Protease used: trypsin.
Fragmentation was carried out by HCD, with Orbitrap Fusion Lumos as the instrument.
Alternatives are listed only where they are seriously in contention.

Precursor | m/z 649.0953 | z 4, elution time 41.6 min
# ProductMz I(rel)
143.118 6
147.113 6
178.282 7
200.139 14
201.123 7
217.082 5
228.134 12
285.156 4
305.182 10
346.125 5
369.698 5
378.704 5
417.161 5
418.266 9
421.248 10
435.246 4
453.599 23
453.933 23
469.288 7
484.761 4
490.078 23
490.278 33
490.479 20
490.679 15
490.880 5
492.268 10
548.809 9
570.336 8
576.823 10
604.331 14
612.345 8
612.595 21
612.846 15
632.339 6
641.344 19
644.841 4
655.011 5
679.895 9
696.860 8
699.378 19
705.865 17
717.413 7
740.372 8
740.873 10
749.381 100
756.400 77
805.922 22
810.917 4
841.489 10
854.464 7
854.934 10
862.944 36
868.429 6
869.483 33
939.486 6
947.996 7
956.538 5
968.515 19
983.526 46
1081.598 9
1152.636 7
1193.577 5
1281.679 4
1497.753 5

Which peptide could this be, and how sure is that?
IRAQTEGINISEEALNHLGEIGTK
Confidence in the match: 0.99

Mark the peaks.
147.113 y1, 200.139 internal IN-CO, 201.123 y4-NH3 2+, 217.082 internal SE, 228.134 internal IN, 285.156 internal GIN, 305.182 y3, 346.125 internal SEE, 369.698 b7-H2O 2+, 378.704 b7 2+, 417.161 internal SEEA, 418.266 y4, 435.246 b8 2+, 469.288 b4, 484.761 y9 2+, 492.268 b9 2+, 548.809 b10 2+, 570.336 b5, 576.823 y11 2+, 604.331 y6, 632.339 y18 3+, 641.344 y12 2+, 644.841 precursor-NH3 4+, 696.860 y13-H2O 2+, 699.378 b6, 705.865 y13 2+, 717.413 y7, 740.372 y14-H2O 2+, 740.873 y14-NH3 2+, 749.381 y14 2+, 756.400 b7, 805.922 y15 2+, 841.489 a8, 862.944 y16 2+, 869.483 b8, 939.486 y18-NH3 2+, 947.996 y18 2+, 968.515 y9, 983.526 b9, 1081.598 y10, 1152.636 y11, 1281.679 y12, 1497.753 y14

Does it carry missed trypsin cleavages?
1 left uncut: after R2.

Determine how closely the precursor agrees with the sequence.
The mass error is +0.5 ppm, as the calculated m/z is 649.0950.

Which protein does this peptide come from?
RuvB-like 1 (RUVBL1, Q9Y265, Homo sapiens), residues 377 to 400; number of other genes with the same peptide: 1.